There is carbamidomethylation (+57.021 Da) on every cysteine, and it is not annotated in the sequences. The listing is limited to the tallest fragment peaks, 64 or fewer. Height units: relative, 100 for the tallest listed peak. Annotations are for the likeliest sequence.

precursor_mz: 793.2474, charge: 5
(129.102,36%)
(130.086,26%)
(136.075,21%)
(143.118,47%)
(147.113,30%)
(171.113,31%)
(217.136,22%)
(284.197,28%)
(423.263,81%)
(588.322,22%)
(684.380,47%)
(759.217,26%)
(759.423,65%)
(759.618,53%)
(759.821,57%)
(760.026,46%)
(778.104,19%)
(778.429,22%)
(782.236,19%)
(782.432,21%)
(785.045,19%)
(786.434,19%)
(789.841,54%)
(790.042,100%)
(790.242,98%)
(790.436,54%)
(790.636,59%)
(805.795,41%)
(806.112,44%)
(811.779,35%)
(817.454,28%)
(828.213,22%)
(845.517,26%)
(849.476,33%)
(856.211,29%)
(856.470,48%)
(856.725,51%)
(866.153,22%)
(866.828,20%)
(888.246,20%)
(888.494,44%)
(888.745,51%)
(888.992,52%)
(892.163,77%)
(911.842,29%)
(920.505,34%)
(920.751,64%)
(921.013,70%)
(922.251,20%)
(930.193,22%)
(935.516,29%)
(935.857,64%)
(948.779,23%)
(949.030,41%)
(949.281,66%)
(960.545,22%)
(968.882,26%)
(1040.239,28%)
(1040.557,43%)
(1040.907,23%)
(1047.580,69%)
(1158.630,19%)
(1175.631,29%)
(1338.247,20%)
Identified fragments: y1 = 147.11, y8 = 845.52, y8^2 = 423.26, y9 = 960.55, y10 = 1047.58, y11 = 1175.63, y11^2 = 588.32, y23^3 = 866.15, y24^3 = 911.84, y25^3 = 935.52, b2 = 171.11, b3 = 284.20, b20^3 = 778.10, b21^3 = 811.78, b22^3 = 849.48, b23^3 = 892.16, y1-H2O = 129.10, y1-NH3 = 130.09, a2 = 143.12, precursor-NH3^5 = 789.84, precursor-NH3^5 13C = 790.04, precursor-NH3^5 13C2 = 790.24, precursor-NH3^5 13C3 = 790.44, y25^3 13C = 935.86
Interpretation: GLLEKDFQKVAHFIHRGIELTLQIQSDTGVRATLK
Assignment confidence: good
Mods: none; Formula: C178H293N51O51; Calculated monoisotopic mass: 3961.1902 Da; Explained intensity: 42%; Cleavages seen: 14 of 34; Protein: Serine hydroxymethyltransferase, cytosolic (SHMT1, P34896); Protein's organism: Homo sapiens; Observed mass: 3961.201 Da

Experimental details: The sample was taken from Homo sapiens. Peptides were produced with trypsin as the protease. Frag. method: HCD.